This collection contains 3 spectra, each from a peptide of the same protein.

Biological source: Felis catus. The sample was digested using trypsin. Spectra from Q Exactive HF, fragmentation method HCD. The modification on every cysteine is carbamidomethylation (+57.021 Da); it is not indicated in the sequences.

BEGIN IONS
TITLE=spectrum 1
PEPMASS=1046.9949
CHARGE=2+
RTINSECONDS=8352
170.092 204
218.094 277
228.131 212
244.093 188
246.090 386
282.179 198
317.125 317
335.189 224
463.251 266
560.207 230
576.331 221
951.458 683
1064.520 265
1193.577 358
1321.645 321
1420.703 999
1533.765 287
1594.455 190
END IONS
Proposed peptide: NMADQIVQEICSQIQSTK
Confidence: confident, 99%
Other contenders: none
Matched peaks: a2 = 218.094, int(VQ) = 228.131, int(DQ) = 244.093, b2 = 246.090, b3 = 317.125, y3 = 335.189, y4 = 463.251, b5 = 560.207, y5 = 576.331, y8 = 951.458, y9 = 1064.520, y10 = 1193.577, y11 = 1321.645, y12 = 1420.703, y13 = 1533.765

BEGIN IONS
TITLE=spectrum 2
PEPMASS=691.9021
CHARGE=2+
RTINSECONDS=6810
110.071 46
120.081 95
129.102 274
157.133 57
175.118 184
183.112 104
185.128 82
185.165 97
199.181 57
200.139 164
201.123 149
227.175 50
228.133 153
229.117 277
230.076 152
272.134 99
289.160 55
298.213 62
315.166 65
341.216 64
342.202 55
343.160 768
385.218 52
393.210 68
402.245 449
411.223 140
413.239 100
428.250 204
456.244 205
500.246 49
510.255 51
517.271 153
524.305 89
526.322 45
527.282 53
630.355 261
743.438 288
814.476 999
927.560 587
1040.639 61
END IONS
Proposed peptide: LDNLIAILDINR
Confidence: confident, 99%
Other contenders: none
Matched peaks: int(IA-CO) = 157.133, y1 = 175.118, int(IA) = 185.128, int(LI-CO) = 199.181, int(NL-CO) = 200.139, a2 = 201.123, int(LI) = 227.175, int(NL) = 228.133, b2 = 229.117, int(DN) = 230.076, y2-NH3 = 272.134, y2 = 289.160, int(LIA) = 298.213, a3 = 315.166, int(NLI) = 341.216, int(ILD) = 342.202, b3 = 343.160, y3-NH3 = 385.218, y3 = 402.245, int(AILD) = 413.239, a4 = 428.250, b4 = 456.244, y4-NH3 = 500.246, y4 = 517.271, y5 = 630.355, y6 = 743.438, y7 = 814.476, y8 = 927.560, y9 = 1040.639

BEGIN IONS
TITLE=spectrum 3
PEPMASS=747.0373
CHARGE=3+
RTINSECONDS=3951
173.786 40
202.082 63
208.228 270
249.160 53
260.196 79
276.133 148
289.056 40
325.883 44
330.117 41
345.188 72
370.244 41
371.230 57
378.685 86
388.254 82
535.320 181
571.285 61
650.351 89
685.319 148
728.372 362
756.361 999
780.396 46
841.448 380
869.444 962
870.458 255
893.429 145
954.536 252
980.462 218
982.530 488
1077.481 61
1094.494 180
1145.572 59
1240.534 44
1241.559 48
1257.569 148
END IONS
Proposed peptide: TSRPENAIIYNSNEDFQIK
Confidence: confident, 99%
Other contenders: none
Matched peaks: int(NS) = 202.082, y2 = 260.196, int(FQ) = 276.133, b3 = 345.188, y3-H2O = 370.244, y3-NH3 = 371.230, b7 2+ = 378.685, y3 = 388.254, y4 = 535.320, b5 = 571.285, y5 = 650.351, b6 = 685.319, b7 = 756.361, a8 = 841.448, b8 = 869.444, y7 = 893.429, a9 = 954.536, y8 = 980.462, b9 = 982.530, y9-NH3 = 1077.481, y9 = 1094.494, y10-NH3 = 1240.534, y10 = 1257.569

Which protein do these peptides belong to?
Transketolase (TKT, A0ABI7YVR3).

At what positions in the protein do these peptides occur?
LDNLIAILDINR (238-249), NMADQIVQEICSQIQSTK (328-345), TSRPENAIIYNSNEDFQIK (535-553).

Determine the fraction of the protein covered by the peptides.
The peptides include 49 of the 686 residues of the protein (7%).